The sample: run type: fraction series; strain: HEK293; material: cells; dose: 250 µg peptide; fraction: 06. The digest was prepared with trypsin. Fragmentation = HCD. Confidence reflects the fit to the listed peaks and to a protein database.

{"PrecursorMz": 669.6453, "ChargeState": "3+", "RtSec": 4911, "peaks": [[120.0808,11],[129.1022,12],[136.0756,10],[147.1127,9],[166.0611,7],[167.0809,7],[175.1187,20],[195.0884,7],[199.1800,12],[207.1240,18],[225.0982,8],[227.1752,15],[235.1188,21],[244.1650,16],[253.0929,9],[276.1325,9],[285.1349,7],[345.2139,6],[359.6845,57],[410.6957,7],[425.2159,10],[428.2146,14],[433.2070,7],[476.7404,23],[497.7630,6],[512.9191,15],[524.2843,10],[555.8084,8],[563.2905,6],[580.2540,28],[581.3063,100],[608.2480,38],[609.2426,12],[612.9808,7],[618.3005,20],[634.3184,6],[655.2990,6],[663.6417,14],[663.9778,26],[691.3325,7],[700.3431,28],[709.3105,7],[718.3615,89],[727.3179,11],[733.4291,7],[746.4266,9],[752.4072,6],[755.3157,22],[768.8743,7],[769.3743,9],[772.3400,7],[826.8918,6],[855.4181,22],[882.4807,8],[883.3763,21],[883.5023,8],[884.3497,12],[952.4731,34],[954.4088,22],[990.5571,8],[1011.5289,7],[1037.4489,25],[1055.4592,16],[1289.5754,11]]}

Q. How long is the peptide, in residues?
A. 17 amino acid residues.

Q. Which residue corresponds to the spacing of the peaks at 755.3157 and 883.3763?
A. The gap amounts to 128.0606; the matching residue is glutamine (Q) at residue mass 128.0586.

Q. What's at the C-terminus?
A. The residue is arginine (R).

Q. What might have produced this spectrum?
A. (-17.03)-QMLDHFQATPHHGVYSR (prob. 0.99)

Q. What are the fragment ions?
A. y5 = 581.31; y6 = 718.36; y6++ = 359.68; b5 = 608.25; y8 = 952.47; y12++ = 700.34; a5 = 580.25; precursor-NH3+++ = 663.98; b9-H2O = 1037.45; y8++ = 476.74; y7 = 855.42; b8 = 954.41; b6 = 755.32; b7 = 883.38; int. PH = 235.12; y11-NH3++ = 618.30; y1 = 175.12; int. PH-CO = 207.12; b9 = 1055.46; precursor-H2O+++ = 663.64; y7++ = 428.21; a6 = 727.32; imm(F) = 120.08; b11 = 1289.58; y4 = 524.28; imm(Y) = 136.08; y3 = 425.22; int. DH = 253.09; int. FQ = 276.13; y13++ isotope = 769.37; int. DH-CO = 225.10; int. HF = 285.13; int. HG = 195.09; int. PHHGVY = 691.33; y13++ = 768.87; y5-H2O = 563.29

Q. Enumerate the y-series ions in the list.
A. y1, y3, y4, y5, y6, y7, y8, y12 and y13.